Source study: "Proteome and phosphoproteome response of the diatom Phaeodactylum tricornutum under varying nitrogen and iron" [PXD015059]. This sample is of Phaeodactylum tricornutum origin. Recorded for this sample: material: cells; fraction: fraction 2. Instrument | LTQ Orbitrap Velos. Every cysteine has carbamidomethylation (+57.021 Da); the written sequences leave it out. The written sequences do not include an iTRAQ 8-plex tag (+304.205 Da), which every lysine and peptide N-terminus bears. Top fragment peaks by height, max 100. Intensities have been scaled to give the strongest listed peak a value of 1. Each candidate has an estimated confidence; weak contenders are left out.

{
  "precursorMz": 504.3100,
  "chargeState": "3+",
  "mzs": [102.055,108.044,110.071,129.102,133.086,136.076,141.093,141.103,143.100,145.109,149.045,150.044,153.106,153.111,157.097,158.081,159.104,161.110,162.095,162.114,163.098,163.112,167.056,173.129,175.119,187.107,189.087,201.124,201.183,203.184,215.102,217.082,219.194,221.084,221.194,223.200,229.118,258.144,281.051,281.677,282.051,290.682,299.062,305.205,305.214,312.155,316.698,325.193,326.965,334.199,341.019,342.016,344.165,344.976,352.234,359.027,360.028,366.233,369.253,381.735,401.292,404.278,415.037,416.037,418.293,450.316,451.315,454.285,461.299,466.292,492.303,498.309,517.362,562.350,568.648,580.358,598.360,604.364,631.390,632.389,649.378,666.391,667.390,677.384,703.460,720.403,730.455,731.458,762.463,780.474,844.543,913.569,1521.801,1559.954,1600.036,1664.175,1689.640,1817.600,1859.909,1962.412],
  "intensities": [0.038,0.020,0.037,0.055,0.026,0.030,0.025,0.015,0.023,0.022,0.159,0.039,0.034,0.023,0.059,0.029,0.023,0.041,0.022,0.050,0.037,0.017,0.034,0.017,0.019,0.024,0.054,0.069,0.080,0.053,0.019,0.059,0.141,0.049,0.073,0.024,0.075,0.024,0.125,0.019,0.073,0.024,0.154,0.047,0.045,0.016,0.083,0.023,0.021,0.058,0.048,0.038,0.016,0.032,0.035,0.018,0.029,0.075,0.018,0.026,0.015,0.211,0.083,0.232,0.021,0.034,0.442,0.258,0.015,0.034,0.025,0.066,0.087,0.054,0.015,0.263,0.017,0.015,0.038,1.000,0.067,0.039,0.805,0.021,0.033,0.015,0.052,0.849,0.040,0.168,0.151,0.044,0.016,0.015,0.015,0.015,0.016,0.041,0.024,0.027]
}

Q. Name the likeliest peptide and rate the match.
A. VIDVLSEK
Match probability: 99%

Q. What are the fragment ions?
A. 451.315: y1, 580.358: y2, 290.682: y2^2+, 667.390: y3, 334.199: y3^2+, 780.474: y4, 404.278: b1, 517.362: b2, 632.389: b3, 731.458: b4, 844.543: b5, 562.350: y2-H2O, 281.677: y2-H2O^2+, 649.378: y3-H2O, 325.193: y3-H2O^2+, 762.463: y4-H2O, 381.735: y4-H2O^2+, 913.569: b6-H2O, 703.460: a4, 498.309: prec-H2O^3+, 173.129: int LS-CO, 187.107: int DV-CO, 189.087: int SE-CO, 201.124: int LS, 215.102: int DV, 217.082: int SE, 229.118: int ID, 102.055: E immonium, 305.214: whole tag

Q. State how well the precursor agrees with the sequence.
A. The m/z should be 504.3149 in theory, so the error is -9.6 ppm.

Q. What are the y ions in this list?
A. y1, y2, y3 and y4.

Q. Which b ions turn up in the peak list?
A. b1, b2, b3, b4 and b5.